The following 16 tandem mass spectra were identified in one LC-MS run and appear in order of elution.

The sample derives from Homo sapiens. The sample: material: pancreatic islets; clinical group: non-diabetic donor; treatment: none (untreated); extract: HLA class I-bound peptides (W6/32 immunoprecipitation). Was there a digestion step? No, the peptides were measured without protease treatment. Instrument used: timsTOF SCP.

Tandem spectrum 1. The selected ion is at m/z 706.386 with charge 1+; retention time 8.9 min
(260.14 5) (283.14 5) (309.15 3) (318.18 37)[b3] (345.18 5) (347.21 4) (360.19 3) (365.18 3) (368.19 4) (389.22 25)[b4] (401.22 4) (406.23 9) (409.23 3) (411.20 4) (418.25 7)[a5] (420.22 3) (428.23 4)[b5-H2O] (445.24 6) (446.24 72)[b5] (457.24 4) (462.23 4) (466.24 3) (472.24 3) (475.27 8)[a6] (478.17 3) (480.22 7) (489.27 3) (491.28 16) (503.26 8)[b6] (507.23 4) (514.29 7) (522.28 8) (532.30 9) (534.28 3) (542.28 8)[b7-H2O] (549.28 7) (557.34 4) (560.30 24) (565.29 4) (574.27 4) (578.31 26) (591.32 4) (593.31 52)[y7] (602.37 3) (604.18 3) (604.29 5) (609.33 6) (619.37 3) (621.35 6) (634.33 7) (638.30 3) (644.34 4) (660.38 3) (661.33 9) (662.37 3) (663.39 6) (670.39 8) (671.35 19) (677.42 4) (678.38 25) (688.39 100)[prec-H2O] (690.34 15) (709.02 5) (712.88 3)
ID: LFGAGGGK 0.98
Modified residues: none
Intensity explained: 48%
Bonds covered: 5 of 7
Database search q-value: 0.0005
Protein match: Charged multivesicular body protein 4b (CHMP4B, Q9H444)

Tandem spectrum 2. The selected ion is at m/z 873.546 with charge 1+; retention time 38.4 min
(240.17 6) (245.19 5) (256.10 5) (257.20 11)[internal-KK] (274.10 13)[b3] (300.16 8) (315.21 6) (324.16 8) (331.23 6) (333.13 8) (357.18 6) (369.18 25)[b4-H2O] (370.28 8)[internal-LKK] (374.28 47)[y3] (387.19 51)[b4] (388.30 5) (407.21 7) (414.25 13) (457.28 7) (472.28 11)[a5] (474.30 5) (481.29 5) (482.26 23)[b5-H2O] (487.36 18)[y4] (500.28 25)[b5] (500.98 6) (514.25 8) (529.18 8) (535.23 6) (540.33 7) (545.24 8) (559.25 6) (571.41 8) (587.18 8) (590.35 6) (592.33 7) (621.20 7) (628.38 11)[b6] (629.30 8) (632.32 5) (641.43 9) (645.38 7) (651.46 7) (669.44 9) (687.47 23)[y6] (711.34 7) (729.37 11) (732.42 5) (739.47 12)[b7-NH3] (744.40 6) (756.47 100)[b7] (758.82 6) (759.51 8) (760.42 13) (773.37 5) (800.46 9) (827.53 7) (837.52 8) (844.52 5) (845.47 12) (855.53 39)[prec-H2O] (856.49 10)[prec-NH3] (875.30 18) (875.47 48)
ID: DASLLKKV 0.98
Modified residues: none
Intensity explained: 52%
Bonds covered: 6 of 7
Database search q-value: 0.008
Protein match: Ataxin-10 (ATXN10, Q9UBB4)

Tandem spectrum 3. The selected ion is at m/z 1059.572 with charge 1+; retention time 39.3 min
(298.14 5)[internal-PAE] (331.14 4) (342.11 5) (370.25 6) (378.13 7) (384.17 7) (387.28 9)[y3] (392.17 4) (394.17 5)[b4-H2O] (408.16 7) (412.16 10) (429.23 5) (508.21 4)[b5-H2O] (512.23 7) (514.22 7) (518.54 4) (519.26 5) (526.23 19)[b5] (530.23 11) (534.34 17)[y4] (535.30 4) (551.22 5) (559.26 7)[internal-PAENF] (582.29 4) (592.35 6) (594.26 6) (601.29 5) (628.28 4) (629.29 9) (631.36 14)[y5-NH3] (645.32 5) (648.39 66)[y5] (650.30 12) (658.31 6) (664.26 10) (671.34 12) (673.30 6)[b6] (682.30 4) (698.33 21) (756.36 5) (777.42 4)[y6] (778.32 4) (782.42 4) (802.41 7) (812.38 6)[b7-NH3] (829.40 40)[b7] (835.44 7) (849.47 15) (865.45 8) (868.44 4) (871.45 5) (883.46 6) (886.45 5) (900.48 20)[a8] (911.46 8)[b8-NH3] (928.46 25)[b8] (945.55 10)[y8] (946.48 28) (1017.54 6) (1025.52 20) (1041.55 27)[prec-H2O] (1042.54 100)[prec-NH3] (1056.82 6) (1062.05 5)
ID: NPAENFRVL 0.99
Modified residues: none
Intensity explained: 54%
Bonds covered: 7 of 8
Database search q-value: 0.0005
Protein match: X-ray repair cross-complementing protein 5 (XRCC5, P13010)

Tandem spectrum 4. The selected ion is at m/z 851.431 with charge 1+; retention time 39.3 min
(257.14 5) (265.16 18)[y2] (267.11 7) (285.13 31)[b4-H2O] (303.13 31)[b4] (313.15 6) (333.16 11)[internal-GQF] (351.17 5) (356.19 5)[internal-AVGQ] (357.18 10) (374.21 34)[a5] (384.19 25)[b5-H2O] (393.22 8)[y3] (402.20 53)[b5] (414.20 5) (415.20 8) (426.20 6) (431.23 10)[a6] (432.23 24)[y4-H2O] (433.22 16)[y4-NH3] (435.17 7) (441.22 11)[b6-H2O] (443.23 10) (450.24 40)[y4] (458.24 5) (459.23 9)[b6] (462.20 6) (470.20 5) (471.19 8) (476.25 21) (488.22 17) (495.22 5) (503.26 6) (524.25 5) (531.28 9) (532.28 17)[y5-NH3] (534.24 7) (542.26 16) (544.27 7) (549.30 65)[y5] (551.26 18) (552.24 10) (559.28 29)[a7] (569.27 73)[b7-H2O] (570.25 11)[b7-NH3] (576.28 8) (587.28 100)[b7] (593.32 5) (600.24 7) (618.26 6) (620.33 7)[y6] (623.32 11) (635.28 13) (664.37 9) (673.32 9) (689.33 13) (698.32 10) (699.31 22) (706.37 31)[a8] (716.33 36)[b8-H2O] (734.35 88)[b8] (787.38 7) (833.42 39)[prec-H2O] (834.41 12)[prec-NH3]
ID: GSSAVGQFV 0.99
Modified residues: none
Intensity explained: 71%
Bonds covered: 6 of 8
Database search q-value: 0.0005
Protein match: Transcription factor IIIB 90 kDa subunit (BRF1, Q92994)

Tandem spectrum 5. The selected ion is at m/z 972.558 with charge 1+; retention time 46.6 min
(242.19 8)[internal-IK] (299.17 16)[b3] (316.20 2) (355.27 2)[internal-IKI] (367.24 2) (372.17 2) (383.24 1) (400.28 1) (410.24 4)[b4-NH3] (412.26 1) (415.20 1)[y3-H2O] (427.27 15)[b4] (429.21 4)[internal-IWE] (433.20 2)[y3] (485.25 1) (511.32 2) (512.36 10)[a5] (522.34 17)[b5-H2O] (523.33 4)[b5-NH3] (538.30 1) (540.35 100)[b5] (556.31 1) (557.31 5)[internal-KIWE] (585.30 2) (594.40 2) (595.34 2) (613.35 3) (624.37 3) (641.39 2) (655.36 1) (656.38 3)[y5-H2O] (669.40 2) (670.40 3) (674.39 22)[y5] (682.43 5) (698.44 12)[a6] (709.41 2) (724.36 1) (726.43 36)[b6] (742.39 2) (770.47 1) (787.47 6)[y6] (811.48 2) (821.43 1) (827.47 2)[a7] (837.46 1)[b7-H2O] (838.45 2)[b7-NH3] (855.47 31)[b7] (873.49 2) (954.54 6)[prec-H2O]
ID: GQIKIWEV 0.90; NALKIWDL 0.05
The evidence is split between these peptides.
Modified residues: none
Intensity explained: 86%
Bonds covered: 6 of 7
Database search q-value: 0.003
Protein match: WD repeat and SOCS box-containing protein 2 (WSB2, Q9NYS7)

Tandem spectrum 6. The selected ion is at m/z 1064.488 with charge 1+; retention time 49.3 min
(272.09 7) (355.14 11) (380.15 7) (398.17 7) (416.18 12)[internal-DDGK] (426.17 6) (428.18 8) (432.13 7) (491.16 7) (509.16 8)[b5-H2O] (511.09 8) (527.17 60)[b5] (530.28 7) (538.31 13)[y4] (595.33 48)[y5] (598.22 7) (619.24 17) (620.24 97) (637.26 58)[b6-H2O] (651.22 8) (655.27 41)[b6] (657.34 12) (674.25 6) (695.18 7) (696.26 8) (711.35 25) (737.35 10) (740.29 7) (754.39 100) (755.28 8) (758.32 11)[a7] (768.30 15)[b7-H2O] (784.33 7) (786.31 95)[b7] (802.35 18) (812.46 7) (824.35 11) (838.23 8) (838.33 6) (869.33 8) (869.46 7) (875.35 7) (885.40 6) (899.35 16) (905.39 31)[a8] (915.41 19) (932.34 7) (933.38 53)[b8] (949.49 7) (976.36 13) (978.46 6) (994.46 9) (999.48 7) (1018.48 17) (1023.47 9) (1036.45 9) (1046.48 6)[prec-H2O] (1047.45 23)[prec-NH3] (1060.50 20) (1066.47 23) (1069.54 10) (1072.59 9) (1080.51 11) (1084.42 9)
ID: [-17.0265]-QQDDGKMFI 0.99
Modified residues: cyclisation to pyroglutamate on the N-terminus
Intensity explained: 41%
Bonds covered: 5 of 8
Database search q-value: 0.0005
Protein match: Heterogeneous nuclear ribonucleoprotein D-like (HNRNPDL, O14979)

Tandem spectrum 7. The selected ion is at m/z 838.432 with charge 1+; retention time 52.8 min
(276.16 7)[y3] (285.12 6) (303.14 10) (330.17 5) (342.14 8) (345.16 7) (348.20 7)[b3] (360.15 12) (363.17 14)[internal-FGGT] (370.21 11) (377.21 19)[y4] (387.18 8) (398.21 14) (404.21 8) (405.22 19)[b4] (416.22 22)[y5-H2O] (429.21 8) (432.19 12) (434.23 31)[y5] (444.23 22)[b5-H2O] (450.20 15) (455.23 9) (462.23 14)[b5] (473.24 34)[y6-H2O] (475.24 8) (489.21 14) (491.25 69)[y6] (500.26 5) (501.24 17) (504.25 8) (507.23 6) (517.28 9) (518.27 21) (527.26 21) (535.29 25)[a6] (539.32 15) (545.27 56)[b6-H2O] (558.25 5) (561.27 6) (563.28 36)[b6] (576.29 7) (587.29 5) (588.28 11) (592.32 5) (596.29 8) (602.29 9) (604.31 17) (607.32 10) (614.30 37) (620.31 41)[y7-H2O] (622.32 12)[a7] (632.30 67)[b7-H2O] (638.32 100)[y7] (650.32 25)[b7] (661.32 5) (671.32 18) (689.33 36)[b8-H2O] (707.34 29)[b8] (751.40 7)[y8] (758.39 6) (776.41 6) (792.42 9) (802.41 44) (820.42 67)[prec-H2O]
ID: SLFGGTSGL 0.99
Modified residues: none
Intensity explained: 62%
Bonds covered: 8 of 8
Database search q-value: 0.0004
Protein match: Probable E3 ubiquitin-protein ligase HECTD4 (HECTD4, Q9Y4D8)

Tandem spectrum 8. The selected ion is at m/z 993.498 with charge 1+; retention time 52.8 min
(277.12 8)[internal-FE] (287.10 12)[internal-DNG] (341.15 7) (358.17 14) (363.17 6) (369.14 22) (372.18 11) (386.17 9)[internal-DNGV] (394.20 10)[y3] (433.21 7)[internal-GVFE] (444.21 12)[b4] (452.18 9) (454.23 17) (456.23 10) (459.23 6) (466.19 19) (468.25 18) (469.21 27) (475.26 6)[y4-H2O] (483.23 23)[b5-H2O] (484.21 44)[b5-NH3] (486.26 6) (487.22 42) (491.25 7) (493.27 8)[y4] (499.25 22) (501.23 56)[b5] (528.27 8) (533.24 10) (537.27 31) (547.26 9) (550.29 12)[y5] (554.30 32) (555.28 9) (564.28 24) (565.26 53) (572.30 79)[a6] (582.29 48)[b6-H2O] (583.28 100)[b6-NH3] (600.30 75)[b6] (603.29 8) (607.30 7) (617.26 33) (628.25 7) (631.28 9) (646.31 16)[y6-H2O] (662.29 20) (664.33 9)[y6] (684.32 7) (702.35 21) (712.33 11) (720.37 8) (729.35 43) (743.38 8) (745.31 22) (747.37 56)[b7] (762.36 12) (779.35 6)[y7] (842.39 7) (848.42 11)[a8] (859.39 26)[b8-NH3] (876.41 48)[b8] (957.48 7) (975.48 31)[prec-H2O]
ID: TIDNGVFEV 0.99
Modified residues: none
Intensity explained: 52%
Bonds covered: 7 of 8
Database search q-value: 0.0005
Protein match: Endoplasmic reticulum chaperone BiP (HSPA5, P11021)

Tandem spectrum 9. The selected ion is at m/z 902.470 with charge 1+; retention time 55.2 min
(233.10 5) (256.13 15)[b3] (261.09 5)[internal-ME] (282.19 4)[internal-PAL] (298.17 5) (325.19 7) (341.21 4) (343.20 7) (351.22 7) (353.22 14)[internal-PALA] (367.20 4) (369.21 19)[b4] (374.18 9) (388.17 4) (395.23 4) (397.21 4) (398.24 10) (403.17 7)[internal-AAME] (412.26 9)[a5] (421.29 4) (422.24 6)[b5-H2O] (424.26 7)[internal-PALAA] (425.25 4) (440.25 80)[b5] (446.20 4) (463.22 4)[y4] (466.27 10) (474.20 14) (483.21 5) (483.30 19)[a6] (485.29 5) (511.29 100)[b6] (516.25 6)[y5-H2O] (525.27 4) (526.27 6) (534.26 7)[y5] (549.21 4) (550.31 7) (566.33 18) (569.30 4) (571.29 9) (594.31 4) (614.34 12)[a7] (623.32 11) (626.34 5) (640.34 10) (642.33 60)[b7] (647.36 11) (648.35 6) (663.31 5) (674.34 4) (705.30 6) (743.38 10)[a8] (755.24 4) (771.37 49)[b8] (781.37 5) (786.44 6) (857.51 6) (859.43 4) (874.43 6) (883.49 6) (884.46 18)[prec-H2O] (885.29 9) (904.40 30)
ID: SPALAAMEL 0.99
Modified residues: none
Intensity explained: 60%
Bonds covered: 6 of 8
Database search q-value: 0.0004
Protein match: U5 small nuclear ribonucleoprotein 200 kDa helicase (SNRNP200, O75643)

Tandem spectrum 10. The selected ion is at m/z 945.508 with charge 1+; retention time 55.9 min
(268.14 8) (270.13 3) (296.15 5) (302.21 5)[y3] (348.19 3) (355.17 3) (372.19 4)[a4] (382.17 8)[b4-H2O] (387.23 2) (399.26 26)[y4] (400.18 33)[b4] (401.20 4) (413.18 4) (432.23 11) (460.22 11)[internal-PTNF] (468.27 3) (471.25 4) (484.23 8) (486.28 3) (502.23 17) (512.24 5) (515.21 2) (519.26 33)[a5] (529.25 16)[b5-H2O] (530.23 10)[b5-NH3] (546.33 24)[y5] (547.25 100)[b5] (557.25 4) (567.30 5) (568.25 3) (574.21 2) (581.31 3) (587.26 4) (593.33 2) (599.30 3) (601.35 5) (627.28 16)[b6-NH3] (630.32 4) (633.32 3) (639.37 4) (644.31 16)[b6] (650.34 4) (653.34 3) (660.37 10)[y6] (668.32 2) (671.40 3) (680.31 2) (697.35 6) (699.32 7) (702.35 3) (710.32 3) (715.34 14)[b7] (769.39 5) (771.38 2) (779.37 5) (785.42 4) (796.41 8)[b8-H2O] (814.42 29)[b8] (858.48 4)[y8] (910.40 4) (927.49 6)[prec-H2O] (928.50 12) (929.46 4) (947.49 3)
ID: SPTNFPAVL 0.99
Modified residues: none
Intensity explained: 65%
Bonds covered: 7 of 8
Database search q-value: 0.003
Protein match: ATP-binding cassette sub-family A member 2 (ABCA2, Q9BZC7)

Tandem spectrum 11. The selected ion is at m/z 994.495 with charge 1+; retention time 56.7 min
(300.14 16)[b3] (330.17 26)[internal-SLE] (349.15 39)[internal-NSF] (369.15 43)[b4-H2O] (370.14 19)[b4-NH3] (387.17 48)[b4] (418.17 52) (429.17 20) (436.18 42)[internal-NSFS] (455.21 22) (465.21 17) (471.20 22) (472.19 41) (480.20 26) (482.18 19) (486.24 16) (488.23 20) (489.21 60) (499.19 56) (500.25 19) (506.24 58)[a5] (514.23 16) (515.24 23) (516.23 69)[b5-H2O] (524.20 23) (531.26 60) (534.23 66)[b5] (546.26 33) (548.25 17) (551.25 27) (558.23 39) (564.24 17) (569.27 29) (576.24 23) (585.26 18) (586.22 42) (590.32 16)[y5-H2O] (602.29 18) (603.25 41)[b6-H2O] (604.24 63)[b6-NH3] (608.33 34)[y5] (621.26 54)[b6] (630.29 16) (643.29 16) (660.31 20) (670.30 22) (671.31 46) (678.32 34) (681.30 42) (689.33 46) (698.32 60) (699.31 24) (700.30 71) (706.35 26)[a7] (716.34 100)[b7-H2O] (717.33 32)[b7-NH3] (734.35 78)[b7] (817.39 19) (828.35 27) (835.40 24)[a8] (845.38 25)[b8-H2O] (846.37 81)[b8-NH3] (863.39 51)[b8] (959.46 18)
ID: GQNSFSLEL 0.99
Modified residues: none
Intensity explained: 46%
Bonds covered: 6 of 8
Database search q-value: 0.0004

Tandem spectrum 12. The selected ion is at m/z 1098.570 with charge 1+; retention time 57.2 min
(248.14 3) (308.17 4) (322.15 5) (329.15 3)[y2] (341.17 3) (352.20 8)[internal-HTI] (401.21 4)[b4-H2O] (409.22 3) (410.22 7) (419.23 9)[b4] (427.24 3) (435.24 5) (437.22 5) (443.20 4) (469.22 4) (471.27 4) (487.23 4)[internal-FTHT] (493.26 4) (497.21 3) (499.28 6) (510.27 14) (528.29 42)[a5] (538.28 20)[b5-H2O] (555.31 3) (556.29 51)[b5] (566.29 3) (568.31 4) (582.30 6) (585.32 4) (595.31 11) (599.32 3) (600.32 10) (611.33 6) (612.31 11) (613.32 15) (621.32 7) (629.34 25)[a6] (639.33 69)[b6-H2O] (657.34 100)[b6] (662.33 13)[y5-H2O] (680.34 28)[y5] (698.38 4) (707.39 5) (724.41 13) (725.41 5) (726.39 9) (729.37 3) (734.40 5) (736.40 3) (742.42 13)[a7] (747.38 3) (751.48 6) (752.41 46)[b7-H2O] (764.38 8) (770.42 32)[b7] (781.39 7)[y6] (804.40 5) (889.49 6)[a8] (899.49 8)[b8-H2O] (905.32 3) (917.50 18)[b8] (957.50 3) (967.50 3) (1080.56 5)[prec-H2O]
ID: GLFTHTIFY 0.99
Modified residues: none
Intensity explained: 68%
Bonds covered: 6 of 8
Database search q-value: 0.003

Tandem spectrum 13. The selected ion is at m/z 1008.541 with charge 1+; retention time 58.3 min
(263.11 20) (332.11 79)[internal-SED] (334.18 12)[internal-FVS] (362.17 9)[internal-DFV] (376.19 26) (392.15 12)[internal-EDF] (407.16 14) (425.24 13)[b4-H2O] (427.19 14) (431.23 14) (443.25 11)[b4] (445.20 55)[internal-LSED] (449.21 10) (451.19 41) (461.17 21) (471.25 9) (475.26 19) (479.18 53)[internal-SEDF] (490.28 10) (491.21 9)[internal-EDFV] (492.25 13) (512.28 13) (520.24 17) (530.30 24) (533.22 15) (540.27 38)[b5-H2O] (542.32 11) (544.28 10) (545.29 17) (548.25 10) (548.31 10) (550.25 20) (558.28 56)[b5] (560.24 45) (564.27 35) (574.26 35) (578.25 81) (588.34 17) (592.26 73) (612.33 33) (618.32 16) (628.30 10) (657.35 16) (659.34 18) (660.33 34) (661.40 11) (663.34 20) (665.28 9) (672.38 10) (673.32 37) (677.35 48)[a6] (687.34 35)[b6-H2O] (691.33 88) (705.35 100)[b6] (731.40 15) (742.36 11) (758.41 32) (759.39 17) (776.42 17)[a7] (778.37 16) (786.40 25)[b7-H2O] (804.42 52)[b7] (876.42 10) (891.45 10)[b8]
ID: LLSEDFVSV 0.99
Modified residues: none
Intensity explained: 38%
Bonds covered: 5 of 8
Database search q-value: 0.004
Protein match: Spermatogenesis-associated protein 20 (SPATA20, Q8TB22)

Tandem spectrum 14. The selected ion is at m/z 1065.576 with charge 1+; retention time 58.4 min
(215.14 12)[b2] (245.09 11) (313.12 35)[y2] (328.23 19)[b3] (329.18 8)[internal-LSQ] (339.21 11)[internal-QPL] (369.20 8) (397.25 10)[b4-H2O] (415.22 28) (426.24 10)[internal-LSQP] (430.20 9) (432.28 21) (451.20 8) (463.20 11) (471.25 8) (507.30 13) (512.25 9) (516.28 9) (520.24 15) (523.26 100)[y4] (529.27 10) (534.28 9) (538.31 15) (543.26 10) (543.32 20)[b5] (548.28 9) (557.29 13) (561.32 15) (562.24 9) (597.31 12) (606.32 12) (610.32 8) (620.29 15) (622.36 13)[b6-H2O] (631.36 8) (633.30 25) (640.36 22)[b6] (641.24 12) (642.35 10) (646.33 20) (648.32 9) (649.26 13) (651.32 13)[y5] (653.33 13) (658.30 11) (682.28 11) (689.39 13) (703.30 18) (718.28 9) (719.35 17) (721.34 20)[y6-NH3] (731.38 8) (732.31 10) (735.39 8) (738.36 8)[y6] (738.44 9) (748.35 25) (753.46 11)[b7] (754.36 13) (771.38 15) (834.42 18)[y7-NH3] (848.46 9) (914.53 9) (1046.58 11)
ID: TILSQPLMY 0.99
Modified residues: none
Intensity explained: 36%
Bonds covered: 6 of 8
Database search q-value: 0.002
Protein match: Mitochondrial carrier homolog 2 (MTCH2, Q9Y6C9)

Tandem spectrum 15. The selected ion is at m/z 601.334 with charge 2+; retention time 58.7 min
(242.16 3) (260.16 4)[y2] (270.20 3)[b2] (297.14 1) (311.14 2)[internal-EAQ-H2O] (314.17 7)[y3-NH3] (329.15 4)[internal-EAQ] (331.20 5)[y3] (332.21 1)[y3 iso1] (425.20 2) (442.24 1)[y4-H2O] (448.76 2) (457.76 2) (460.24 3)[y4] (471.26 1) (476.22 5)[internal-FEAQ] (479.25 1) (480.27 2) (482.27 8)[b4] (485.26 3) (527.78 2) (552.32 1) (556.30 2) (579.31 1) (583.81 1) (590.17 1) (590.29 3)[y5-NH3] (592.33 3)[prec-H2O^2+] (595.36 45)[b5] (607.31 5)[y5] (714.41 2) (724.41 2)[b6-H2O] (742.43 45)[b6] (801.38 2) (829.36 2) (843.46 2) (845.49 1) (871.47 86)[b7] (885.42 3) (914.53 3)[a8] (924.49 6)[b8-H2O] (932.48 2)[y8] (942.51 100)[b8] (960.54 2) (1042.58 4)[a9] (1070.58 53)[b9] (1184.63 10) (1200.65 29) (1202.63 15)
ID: RLPDIFEAQI 0.99
Modified residues: none
Intensity explained: 81%
Bonds covered: 7 of 9
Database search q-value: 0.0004
Protein match: Keratin, type II cytoskeletal 7 (KRT7, P08729)

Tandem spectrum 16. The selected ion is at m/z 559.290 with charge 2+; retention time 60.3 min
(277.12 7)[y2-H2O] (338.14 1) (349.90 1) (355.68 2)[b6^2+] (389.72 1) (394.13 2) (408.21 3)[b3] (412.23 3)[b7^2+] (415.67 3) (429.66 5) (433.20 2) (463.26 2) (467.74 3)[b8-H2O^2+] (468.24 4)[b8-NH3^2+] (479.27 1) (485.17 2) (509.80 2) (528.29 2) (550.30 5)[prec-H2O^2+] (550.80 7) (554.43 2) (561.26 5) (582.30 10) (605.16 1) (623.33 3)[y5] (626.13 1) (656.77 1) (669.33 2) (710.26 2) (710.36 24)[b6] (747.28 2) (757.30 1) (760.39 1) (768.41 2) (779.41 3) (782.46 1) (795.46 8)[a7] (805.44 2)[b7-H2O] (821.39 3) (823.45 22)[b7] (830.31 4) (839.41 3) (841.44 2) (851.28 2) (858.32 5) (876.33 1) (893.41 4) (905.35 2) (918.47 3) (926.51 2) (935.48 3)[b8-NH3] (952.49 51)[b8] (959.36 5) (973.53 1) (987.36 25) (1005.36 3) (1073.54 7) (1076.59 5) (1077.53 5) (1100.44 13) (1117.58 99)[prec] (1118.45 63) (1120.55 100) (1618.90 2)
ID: YMISSKIEF 0.98
Modified residues: none
Intensity explained: 42%
Bonds covered: 5 of 8
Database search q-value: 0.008
Protein match: Centrosomal protein of 104 kDa (CEP104, O60308)